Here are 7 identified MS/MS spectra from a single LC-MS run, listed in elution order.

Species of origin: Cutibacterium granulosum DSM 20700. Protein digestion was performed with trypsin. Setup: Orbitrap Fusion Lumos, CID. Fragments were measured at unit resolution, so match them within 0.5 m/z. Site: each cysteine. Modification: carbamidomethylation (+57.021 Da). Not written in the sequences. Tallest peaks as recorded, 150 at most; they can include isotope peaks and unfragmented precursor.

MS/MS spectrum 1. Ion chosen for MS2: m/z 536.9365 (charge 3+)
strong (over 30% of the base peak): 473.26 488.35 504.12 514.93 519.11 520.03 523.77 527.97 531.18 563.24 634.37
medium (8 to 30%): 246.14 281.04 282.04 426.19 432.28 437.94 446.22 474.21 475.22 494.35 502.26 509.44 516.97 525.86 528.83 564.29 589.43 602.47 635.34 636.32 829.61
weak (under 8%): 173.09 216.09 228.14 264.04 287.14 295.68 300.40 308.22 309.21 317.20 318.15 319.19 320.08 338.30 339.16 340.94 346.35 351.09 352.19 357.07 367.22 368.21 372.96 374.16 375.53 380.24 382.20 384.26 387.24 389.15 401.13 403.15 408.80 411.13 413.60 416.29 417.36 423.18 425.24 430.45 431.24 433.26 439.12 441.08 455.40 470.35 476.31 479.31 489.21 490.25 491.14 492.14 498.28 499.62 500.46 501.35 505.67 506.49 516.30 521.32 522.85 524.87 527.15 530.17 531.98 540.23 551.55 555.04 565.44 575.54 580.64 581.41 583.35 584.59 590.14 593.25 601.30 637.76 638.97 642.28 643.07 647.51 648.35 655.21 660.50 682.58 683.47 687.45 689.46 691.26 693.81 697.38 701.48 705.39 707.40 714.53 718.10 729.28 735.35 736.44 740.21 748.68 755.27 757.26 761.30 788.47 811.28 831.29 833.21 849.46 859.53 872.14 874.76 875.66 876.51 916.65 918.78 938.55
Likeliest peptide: RVAVYGGGNTAMDAAR
How sure: confident
Modified residues: none | Calculated mass: 1607.7838 Da | Intensity explained: 33%
Assignments:
531.18  prec-H2O+++
563.24  y5
488.35  b10++
514.93  b11-H2O++
634.37  y6
523.77  b11++
432.28  y4
564.29  y5 13C
589.43  b5
437.94  b9++
426.19  b4
246.14  y2
433.26  y4 13C
849.46  y8
317.20  y3
735.35  y7
736.44  y7 13C

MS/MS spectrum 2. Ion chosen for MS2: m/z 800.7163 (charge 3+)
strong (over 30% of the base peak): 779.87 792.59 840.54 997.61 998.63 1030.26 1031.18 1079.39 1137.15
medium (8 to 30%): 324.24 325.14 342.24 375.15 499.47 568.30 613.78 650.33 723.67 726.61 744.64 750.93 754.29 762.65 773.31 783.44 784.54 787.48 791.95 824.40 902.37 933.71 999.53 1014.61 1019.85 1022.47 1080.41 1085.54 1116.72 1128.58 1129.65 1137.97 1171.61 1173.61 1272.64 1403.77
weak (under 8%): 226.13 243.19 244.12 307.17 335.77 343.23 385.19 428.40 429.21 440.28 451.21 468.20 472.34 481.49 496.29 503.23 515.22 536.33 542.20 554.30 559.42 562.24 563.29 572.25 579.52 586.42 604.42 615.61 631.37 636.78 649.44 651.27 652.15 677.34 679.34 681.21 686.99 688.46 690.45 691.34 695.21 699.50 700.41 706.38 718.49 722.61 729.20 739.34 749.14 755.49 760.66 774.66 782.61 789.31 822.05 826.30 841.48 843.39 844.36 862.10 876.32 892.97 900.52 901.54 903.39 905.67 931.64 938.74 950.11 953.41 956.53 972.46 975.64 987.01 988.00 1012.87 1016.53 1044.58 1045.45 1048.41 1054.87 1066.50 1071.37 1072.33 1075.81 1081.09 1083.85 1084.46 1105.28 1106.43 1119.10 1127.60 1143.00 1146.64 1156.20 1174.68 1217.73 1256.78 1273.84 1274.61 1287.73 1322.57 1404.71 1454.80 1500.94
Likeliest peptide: KNVPEWFEGGQMPLHM(ox)QMPK
How sure: probable
Modified residues: oxidation on M16 | Calculated mass: 2399.1225 Da | Intensity explained: 27% | Taxon: Cutibacterium granulosum
Assignments:
1030.26  y17++
997.61  y8
1079.39  y18++ or b18++
342.24  b3
499.47  y8++
1128.58  y9
787.48  y6
650.33  y5
325.14  b3-NH3
568.30  b5
1272.64  b11
754.29  b6
1403.77  b12
1129.65  y9 13C
324.24  b3-H2O
375.15  y3
1273.84  b11 13C
243.19  b2
503.23  y4
651.27  y5 13C
901.54  b7
1404.71  b12 13C
900.52  y7

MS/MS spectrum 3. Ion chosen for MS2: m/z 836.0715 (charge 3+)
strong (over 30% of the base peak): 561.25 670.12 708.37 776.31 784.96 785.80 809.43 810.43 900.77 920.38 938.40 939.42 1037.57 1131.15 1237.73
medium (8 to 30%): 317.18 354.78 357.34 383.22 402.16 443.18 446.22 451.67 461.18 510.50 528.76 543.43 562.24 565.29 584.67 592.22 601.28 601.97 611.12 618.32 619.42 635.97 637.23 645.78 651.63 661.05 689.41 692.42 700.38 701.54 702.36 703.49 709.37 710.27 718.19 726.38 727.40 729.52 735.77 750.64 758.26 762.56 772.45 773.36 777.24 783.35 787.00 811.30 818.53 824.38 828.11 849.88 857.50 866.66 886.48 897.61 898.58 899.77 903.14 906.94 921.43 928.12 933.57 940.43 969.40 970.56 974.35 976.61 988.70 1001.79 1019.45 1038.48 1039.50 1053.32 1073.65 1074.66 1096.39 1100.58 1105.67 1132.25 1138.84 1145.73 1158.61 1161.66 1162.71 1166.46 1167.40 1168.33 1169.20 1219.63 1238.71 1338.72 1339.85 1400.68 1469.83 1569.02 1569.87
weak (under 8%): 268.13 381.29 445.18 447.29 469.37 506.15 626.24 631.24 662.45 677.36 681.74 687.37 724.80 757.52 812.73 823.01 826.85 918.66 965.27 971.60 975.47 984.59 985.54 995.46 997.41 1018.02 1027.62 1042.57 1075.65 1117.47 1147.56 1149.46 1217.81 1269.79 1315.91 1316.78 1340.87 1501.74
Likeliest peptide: AILSEYNHPLVTMVETM(ox)DEAAR
How sure: confident
Modified residues: oxidation on M17 | Calculated mass: 2505.1880 Da | Intensity explained: 34% | Taxon: Cutibacterium granulosum
Assignments:
938.40  y8
809.43  y7
939.42  y8 13C
708.37  y6
561.25  y5
1037.57  y9
1237.73  b11
670.12  b12++
784.96  b14++
1131.15  b20++
810.43  y7 13C
709.37  y6 13C
1238.71  b11 13C
317.18  y3
446.22  y4
1038.48  y9 13C
562.24  y5 13C
1338.72  b12
1469.83  b13
1161.66  y20++
619.42  b11++
357.34  a4
1339.85  b12 13C
677.36  b6
447.29  y4 13C

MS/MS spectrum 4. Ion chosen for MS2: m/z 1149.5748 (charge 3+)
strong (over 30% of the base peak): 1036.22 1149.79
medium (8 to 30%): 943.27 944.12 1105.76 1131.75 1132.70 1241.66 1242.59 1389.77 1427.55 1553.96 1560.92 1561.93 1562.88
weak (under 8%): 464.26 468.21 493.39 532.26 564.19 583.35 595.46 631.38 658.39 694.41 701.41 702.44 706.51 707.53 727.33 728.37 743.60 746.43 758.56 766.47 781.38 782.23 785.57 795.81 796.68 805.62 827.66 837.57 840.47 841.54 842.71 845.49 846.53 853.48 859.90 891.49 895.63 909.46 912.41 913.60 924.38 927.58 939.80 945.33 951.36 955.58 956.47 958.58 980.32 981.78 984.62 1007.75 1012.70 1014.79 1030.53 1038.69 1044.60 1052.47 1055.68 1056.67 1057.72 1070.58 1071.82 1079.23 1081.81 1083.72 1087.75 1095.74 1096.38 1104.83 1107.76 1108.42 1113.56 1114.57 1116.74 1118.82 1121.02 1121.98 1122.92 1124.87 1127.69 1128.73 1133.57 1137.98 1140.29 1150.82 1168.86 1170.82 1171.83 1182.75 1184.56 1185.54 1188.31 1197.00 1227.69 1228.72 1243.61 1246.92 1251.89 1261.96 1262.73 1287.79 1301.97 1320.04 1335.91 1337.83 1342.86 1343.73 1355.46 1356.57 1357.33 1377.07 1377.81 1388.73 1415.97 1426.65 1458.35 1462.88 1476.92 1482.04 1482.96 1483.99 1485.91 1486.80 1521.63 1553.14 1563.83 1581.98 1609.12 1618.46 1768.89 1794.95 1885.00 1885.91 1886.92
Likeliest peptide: IVEPGVVDDM(ox)GGPASIHIGMLDGSQNPIVDEIR
How sure: probable
Modified residues: oxidation on M10 | Calculated mass: 3445.6858 Da | Intensity explained: 17% | Taxon: Cutibacterium granulosum
Assignments:
1036.22  y30+++
1131.75  y21++
841.54  y7
1320.04  y25++
1227.69  y11
1426.65  y27++
1079.23  y31+++
1185.54  b12
955.58  y8
1377.07  y26++
1246.92  b25++
1128.73  b11
595.46  b6
1228.72  y11 13C
694.41  b7
532.26  y4
956.47  y8 13C
631.38  y5
842.71  y7 13C
1083.72  y9
1458.35  b29++
1343.73  y12 13C
924.38  b9
1342.86  y12
1182.75  b24++

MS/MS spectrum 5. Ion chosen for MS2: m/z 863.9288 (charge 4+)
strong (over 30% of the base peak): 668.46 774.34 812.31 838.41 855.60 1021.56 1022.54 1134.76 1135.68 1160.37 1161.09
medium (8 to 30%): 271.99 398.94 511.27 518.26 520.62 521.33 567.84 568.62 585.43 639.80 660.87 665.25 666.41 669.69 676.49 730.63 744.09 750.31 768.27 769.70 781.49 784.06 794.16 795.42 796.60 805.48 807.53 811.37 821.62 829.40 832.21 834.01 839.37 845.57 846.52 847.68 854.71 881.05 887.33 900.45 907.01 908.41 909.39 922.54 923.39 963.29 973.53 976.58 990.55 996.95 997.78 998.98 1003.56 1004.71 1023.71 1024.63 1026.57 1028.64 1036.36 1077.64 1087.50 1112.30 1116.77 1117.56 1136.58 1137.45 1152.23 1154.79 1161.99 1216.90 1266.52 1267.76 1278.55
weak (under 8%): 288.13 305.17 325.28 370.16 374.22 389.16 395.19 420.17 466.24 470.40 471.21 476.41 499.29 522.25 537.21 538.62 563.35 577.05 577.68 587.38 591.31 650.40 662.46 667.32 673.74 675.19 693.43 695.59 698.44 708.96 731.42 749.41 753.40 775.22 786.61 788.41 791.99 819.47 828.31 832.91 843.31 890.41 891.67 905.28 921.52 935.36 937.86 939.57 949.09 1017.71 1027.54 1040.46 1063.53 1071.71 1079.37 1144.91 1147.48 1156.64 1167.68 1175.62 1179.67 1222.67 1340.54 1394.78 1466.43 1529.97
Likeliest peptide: LIFSSDMGAVLPDNPTEQAQLWSVNAHGADLR
How sure: probable
Modified residues: none | Calculated mass: 3451.6831 Da | Intensity explained: 22% | Taxon: Cutibacterium granulosum
Assignments:
1160.37  y21++
1021.56  b10
1022.54  b10 13C
1134.76  b11
1135.68  b11 13C
668.46  y6
922.54  b9
996.95  y18++
1003.56  b10-H2O
923.39  b9 13C
1216.90  y22++
769.70  y14++
1266.52  y23++
650.40  y6-H2O
374.22  b3

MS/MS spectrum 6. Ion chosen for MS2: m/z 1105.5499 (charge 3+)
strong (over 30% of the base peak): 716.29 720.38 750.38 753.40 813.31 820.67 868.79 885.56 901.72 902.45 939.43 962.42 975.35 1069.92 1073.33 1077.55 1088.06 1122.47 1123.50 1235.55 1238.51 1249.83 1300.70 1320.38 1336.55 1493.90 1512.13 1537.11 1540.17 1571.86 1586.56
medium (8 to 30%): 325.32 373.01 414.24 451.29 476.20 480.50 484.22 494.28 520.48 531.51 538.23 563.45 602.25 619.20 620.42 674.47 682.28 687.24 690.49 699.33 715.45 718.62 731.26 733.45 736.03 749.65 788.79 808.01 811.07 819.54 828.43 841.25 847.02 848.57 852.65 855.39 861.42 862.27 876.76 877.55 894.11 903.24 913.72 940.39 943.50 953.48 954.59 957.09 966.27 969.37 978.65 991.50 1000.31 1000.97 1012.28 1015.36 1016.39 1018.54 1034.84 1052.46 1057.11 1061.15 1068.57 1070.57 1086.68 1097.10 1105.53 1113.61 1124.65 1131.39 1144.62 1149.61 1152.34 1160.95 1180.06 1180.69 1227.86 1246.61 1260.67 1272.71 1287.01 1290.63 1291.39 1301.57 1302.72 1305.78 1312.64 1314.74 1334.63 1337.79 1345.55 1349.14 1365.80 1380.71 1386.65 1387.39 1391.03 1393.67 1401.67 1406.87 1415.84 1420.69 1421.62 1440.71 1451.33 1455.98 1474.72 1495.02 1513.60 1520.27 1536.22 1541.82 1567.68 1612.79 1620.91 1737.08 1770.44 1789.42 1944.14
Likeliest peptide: NLTAEFADLM(ox)LGYYGKPIGDLNPDIVEMAK
How sure: confident
Modified residues: oxidation on M10 | Calculated mass: 3313.6251 Da | Intensity explained: 12% | Taxon: Cutibacterium granulosum
Assignments:
820.67  y15++
1235.55  b11
902.45  y8
975.35  b9
1320.38  y24++
1493.90  y27++
1122.47  b10
862.27  b8
1097.10  y20++
690.49  y6
1012.28  y18++
1393.67  y25++

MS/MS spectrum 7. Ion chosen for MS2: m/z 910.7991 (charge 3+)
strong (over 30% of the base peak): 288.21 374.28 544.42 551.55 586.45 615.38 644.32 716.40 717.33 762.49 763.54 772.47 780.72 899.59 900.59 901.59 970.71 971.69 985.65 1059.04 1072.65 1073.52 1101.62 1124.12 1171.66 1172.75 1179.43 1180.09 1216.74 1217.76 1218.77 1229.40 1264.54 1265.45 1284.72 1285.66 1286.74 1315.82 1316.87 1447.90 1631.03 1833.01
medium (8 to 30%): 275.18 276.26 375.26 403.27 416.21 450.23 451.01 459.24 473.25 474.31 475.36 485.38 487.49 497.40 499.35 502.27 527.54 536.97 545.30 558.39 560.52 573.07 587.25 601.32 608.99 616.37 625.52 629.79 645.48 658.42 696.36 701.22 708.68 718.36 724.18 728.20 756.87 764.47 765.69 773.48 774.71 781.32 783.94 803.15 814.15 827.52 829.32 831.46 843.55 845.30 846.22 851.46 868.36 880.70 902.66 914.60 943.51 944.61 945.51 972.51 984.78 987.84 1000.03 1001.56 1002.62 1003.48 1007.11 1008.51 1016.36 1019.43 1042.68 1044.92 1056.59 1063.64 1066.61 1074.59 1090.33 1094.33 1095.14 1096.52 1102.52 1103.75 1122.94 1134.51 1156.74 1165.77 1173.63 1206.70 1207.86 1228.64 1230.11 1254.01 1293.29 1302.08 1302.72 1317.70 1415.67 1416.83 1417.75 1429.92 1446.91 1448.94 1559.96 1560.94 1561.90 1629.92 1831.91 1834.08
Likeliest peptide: MREIADEVGAVLMVDMAHFAGLVAGK
How sure: confident
Modified residues: none | Calculated mass: 2729.3703 Da | Intensity explained: 42% | Taxon: Cutibacterium granulosum
Assignments:
762.49  y8
899.59  y9
1216.74  y12
970.71  y10
615.38  y7
716.40  b6
1217.76  y12 13C
1171.66  b11
763.54  y8 13C
544.42  y6
1072.65  b10
1179.43  b22++
1315.82  y13
551.55  y11++
374.28  y4
1172.75  b11 13C
717.33  b6 13C
780.72  y15++
586.45  b11++
288.21  b2
1284.72  b12
1101.62  y11
772.47  y23+++
1264.54  b24++
616.37  y7 13C
1228.64  b23++
1102.52  y11 13C
275.18  y3
1001.56  b9
943.51  y19++
1094.33  b20++
724.18  y14++
1629.92  b15
536.97  b10++
708.68  b13++
658.42  y13++
1831.91  b17
487.49  y5
608.99  y12++
1559.96  y15
375.26  y4 13C
545.30  y6 13C
601.32  b5